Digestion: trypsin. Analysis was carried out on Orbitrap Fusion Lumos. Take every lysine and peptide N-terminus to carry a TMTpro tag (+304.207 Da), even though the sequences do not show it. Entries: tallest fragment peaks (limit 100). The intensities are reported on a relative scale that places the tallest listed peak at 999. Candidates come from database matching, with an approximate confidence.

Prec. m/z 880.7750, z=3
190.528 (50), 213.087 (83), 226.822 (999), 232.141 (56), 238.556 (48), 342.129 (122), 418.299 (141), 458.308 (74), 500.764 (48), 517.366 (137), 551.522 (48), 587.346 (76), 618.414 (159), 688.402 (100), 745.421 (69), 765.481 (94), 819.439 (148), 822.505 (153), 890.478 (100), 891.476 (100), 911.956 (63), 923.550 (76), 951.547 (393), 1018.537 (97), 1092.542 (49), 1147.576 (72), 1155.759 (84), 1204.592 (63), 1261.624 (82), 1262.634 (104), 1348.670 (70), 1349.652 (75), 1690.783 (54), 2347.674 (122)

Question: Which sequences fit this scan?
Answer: LVTFGEPDESGGEQAMTELLGR (secure, 99%)

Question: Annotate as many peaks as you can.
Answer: internal PD = 213.09; y2+ = 232.14; internal EPD = 342.13; b1+ = 418.30; y4+ = 458.31; y9-H2O++ = 500.76; b2+ = 517.37; y5+ = 587.35; b3+ = 618.41; y6+ = 688.40; b4+ = 765.48; y7+ = 819.44; b5+ = 822.51; y8+ = 890.48; y8+ M+1 = 891.48; a6+ = 923.55; b6+ = 951.55; y9+ = 1018.54; y10+ = 1147.58; y11+ = 1204.59; y12+ = 1261.62; y12+ M+1 = 1262.63